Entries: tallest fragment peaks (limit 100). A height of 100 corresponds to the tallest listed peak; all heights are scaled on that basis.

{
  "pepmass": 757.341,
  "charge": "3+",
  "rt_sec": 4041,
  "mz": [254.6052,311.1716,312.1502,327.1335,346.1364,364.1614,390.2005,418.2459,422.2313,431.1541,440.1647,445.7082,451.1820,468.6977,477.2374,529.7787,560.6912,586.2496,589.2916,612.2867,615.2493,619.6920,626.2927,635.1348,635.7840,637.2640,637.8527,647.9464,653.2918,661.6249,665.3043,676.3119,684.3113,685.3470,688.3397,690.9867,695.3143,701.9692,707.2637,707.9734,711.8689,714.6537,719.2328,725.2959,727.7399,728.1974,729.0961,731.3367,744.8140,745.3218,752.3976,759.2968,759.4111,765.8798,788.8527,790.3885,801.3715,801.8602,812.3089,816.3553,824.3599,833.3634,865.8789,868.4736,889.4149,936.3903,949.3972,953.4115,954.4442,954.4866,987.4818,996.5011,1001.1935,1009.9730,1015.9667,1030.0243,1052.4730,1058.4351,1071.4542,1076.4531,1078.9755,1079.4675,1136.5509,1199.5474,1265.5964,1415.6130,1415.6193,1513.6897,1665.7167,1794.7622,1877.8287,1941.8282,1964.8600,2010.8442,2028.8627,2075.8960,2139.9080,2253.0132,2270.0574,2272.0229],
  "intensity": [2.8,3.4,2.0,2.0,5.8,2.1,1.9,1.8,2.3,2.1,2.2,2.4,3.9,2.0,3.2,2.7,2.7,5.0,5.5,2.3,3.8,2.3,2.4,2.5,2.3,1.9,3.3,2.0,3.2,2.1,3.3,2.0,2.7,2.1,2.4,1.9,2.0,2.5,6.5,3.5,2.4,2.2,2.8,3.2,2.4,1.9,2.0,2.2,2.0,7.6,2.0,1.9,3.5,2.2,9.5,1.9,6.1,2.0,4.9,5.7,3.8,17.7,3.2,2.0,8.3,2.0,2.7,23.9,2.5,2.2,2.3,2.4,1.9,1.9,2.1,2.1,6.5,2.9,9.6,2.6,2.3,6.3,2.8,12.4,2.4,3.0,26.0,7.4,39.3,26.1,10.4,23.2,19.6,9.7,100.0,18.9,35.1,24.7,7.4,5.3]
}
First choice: LQSFESYSEFVHYTM(+15.99)TER
Assignment confidence: 99%
Elemental formula: C101H144N24O34S
Matched intensity: 60%
Cleavages seen: 10 of 17
Labelled peaks: 653.2918 is y5, 816.3553 is y6, 953.4115 is y7, 1052.4730 is y8, 1199.5474 is y9, 1415.6193 is y11, 1665.7167 is y13, 833.3634 is y13++, 1794.7622 is y14, 1941.8282 is y15, 647.9464 is y15+++, 2028.8627 is y16, 1071.4542 is b9, 589.2916 is y5-CH4SO, 889.4149 is y7-CH4SO, 936.3903 is y7-NH3, 468.6977 is y7-NH3++, 824.3599 is y13-H2O++, 1877.8287 is y15-CH4SO, 1964.8600 is y16-CH4SO, 2010.8442 is y16-H2O, 2139.9080 is y17-NH3, 311.1716 is b3-H2O, 451.1820 is int(SFES)

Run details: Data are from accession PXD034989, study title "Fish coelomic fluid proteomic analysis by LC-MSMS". Protease for the digest: trypsin. For these measurements the instrument was timsTOF Pro.